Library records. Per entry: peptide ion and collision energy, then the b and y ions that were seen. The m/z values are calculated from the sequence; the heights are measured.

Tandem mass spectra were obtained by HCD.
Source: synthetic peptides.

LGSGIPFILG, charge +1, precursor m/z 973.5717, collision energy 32
<peaks>
171.113/3 [b2]
189.123/6 [y2]
258.145/3 [b3]
302.207/17 [y3]
315.166/44 [b4]
428.250/24 [b5]
449.276/3 [y4]
525.303/4 [b6]
546.329/100 [y5]
659.413/2 [y6]
672.372/29 [b7]
785.456/22 [b8]
898.540/3 [b9]
</peaks>

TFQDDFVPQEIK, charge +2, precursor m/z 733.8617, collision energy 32
<peaks>
147.113/12 [y1]
249.123/14 [b2]
260.197/7 [y2]
377.182/3 [b3]
389.239/6 [y3]
492.209/1 [b4]
517.298/3 [y4]
607.236/2 [b5]
609.804/1 [y10^2+]
614.351/100 [y5]
683.338/1 [y11^2+]
713.419/11 [y6]
860.488/7 [y7]
975.515/8 [y8]
1090.542/13 [y9]
1218.600/7 [y10]
</peaks>

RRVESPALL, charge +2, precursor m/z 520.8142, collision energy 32
<peaks>
132.102/13 [y1]
245.186/24 [y2]
271.164/11 [b4^2+]
313.210/4 [b2]
314.680/11 [b5^2+]
363.206/7 [b6^2+]
398.725/93 [b7^2+]
412.278/5 [b3]
413.276/12 [y4]
455.267/100 [b8^2+]
500.308/13 [y5]
541.320/17 [b4]
628.353/3 [b5]
725.405/1 [b6]
796.442/28 [b7]
884.520/2 [y8]
909.526/6 [b8]
</peaks>

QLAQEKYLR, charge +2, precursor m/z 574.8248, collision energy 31
<peaks>
175.119/28 [y1]
242.150/16 [b2]
288.203/11 [y2]
313.187/12 [b3]
418.735/5 [y6^2+]
451.266/23 [y3]
454.253/26 [y7^2+]
510.795/17 [y8^2+]
579.361/29 [y4]
708.404/36 [y5]
836.462/31 [y6]
907.500/100 [y7]
1020.584/7 [y8]
</peaks>

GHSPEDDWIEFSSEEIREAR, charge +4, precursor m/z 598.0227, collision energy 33
<peaks>
175.119/9 [y1]
195.088/5 [b2]
246.156/13 [y2]
282.120/8 [b3]
322.696/4 [y5^2+]
375.199/1 [y3]
451.738/2 [y7^2+]
462.678/2 [b8^2+]
495.254/8 [y8^2+]
538.770/24 [y9^2+]
612.304/60 [y10^2+]
623.242/2 [b6]
676.826/100 [y11^2+]
733.368/27 [y12^2+]
738.269/14 [b7]
924.348/27 [b8]
1037.432/2 [b9]
1166.475/2 [b10]
</peaks>

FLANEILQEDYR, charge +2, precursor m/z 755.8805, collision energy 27
<peaks>
175.119/5 [y1]
261.160/61 [b2]
332.197/16 [b3]
338.182/37 [y2]
412.201/1 [y6^2+]
446.240/8 [b4]
453.209/11 [y3]
468.743/1 [y7^2+]
533.264/1 [y8^2+]
575.282/20 [b5]
582.252/23 [y4]
590.286/3 [y9^2+]
625.804/6 [y10^2+]
682.346/4 [y11^2+]
688.366/11 [b6]
710.310/55 [y5]
801.451/3 [b7]
823.394/100 [y6]
929.509/2 [b8]
936.479/60 [y7]
1058.552/1 [b9]
1065.521/27 [y8]
1173.579/2 [b10]
1179.564/44 [y9]
1250.601/72 [y10]
1336.642/1 [b11]
1363.685/2 [y11]
</peaks>